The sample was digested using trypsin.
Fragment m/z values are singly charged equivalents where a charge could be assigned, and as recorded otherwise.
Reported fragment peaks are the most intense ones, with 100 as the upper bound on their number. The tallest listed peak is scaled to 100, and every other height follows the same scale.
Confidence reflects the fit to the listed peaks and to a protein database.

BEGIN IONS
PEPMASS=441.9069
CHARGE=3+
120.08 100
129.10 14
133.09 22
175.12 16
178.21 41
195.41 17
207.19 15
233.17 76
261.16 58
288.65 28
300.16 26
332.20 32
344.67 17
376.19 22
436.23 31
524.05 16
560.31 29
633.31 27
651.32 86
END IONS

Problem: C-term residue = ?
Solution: R, that is, arginine.

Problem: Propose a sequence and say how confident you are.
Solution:
* FLALDLGGTNFR (confidence 99%)

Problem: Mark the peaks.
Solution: imm. F 120.08; y(6) 651.32; a(2) 233.17; b(2) 261.16; b(3) 332.20; y(3) 436.23; b(5) 560.31; y(5)-H2O^2 288.65; y(6)-H2O 633.31; ALD internal 300.16; y(1) 175.12

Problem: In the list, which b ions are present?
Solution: b2, b3 and b5.

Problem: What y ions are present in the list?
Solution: y1, y3 and y6.

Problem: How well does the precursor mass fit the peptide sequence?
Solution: The calculated m/z is 441.9067, so the error is +0.4 ppm.